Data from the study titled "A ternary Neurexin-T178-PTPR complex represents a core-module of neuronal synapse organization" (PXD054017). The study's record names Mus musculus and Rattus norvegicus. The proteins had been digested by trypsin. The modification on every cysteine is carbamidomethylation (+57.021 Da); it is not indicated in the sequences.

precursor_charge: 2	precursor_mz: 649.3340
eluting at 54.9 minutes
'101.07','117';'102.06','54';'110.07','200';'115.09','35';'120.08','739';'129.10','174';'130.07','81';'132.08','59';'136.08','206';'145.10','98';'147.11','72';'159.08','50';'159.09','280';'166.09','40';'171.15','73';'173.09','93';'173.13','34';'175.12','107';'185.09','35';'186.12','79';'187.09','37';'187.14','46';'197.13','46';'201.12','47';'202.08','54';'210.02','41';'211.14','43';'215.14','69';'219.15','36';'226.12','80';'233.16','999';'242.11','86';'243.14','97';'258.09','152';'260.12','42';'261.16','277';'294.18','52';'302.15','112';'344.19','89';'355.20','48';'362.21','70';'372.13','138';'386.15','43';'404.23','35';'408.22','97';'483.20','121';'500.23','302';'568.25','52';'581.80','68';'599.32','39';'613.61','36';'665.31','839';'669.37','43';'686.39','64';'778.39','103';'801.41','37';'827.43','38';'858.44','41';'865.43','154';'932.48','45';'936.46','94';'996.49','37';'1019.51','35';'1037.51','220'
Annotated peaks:
| m/z | ion |
|---|---|
| 166.09 | y1 +F |
| 294.18 | y2 +K |
| 408.22 | y3 +N |
| 568.25 | y4 +C |
| 665.31 | y5 +P |
| 778.39 | y6 +L |
| 865.43 | y7 +S |
| 936.46 | y8 +A |
| 1037.51 | y9 +T |
| 261.16 | b2 +FI |
| 362.21 | b3 +T |
| 1019.51 | y9-H2O |
| 344.19 | b3-H2O |
| 233.16 | a2 |
| 145.10 | TA-CO internal |
| 159.08 | AS internal |
| 173.09 | TA internal |
| 173.13 | SL-CO internal |
| 187.14 | IT-CO internal |
| 197.13 | IT-H2O internal |
| 201.12 | SL internal |
| 211.14 | LP internal |
| 215.14 | IT internal |
| 242.11 | TAS-H2O internal |
| 243.14 | NK internal |
| 258.09 | PC internal |
| 260.12 | TAS internal |
| 372.13 | PCN internal |
| 500.23 | PCNK internal |
| 120.08 | F immonium |
Top candidate: FITASLPCNKF
How sure: secure
Mods: only the fixed ones
Chemical formula: C60H92N14O16S
Calculated monoisotopic mass: 1296.6536 Da
Precursor mass error: -0.2 ppm
Bond coverage: 9 of 10
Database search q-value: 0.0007
Observed mass: 1296.653 Da
Termini: one end was not made by the enzyme